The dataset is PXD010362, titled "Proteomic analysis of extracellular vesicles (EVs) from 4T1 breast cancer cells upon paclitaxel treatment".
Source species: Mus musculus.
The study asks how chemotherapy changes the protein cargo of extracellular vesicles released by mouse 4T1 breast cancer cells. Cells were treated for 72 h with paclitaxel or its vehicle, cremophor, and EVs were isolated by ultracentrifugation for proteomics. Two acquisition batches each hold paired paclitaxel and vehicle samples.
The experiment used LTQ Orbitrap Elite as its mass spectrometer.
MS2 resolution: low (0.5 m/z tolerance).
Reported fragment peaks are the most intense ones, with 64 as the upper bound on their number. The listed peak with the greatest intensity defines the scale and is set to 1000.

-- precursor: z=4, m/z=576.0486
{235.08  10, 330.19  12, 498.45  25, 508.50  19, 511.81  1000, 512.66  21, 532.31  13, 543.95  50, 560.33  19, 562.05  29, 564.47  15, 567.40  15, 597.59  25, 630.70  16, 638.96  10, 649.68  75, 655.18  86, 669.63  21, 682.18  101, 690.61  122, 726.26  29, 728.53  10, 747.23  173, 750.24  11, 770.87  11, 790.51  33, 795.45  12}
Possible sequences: no reliable match
Precursor neutral mass: 2300.165 Da